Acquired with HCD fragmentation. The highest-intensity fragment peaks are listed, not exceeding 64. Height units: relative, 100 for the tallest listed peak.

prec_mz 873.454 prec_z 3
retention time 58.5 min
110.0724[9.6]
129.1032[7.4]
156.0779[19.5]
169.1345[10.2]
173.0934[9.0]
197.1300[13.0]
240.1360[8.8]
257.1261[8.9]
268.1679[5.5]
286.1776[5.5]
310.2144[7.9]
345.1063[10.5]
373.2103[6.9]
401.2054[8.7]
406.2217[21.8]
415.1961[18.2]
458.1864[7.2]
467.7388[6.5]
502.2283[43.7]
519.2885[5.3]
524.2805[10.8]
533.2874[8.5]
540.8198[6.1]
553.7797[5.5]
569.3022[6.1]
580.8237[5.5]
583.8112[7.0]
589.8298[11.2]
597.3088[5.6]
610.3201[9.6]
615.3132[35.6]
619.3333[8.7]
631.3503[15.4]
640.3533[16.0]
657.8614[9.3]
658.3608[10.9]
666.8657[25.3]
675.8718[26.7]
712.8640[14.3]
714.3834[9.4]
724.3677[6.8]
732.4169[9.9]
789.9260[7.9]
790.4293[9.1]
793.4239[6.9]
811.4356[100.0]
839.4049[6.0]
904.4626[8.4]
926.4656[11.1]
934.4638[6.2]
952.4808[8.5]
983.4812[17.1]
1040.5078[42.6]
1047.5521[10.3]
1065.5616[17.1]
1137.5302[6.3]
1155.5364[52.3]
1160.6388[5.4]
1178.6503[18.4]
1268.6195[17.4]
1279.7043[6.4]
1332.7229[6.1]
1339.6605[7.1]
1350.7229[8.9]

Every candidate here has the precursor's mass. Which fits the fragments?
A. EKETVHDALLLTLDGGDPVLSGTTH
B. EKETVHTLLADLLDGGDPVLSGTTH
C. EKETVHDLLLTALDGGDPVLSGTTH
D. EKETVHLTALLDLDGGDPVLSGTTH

C fits best.

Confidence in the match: 99%
Marked peaks: {"y8": 811.4356, "y12": 1155.5364, "y5": 502.2283, "y11": 1040.5078, "y6": 615.3132, "b12++": 675.8718, "b12-H2O++": 666.8657, "y8++": 406.2217, "y1": 156.0779, "b10": 1178.6503, "y4": 415.1961, "y13": 1268.6195, "y10": 983.4812, "b9": 1065.5616, "b11++": 640.3533, "b11-H2O++": 631.3503, "PV internal": 197.1300, "b10++": 589.8298, "y9": 926.4656, "b9-H2O++": 524.2805, "DGGD internal": 345.1063, "b9-H2O": 1047.5521, "PV-CO internal": 169.1345, "b13++": 732.4169, "imm. H": 110.0724, "y7": 714.3834, "b14++ isotope": 790.4293, "TA internal": 173.0934, "y2": 257.1261, "b2-H2O": 240.1360, "TALD internal": 401.2054, "b9++": 533.2874, "b8": 952.4808, "b17++": 904.4626, "b14++": 789.9260, "PVL internal": 310.2144, "y14": 1339.6605, "y8-H2O": 793.4239, "b6": 724.3677, "b8-H2O++": 467.7388, "b11": 1279.7043, "y12-H2O": 1137.5302, "b8-H2O": 934.4638, "b12-H2O": 1332.7229, "b5-H2O": 569.3022, "y6-H2O": 597.3088, "LTA internal": 286.1776, "b10-H2O++": 580.8237, "LTA-H2O internal": 268.1679, "b10-H2O": 1160.6388}